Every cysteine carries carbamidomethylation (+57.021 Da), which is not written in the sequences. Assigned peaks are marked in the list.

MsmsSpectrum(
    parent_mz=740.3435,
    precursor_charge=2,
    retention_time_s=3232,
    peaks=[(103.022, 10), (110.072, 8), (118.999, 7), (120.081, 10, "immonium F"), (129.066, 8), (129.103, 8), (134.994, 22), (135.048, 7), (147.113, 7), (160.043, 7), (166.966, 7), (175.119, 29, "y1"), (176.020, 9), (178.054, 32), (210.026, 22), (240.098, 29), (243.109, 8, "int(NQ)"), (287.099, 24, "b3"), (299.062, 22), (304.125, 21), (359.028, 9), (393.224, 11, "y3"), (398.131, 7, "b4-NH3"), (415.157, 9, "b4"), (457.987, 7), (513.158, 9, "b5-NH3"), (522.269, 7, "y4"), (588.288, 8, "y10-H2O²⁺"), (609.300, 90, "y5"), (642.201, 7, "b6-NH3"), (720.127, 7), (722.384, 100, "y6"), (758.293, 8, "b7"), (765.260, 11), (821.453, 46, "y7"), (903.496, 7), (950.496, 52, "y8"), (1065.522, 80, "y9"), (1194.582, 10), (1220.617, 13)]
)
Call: N(deam)GNQDEVLSEAFR 0.80 or NGN(deam)QDEVLSEAFR 0.15
Protein match: Sentrin-specific protease 1 (SENP1, Q9P0U3)
Location: 437-449
Taxon: Homo sapiens
Measured neutral mass: 1478.672 Da

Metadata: Origin (species): Homo sapiens. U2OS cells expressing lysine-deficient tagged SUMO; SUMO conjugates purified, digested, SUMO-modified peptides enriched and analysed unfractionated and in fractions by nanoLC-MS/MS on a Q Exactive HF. Sample details: strain: U2OS; material: cells; method: Q Exactive HF; fraction: F1. enzyme=trypsin. Fragmentation was done with HCD.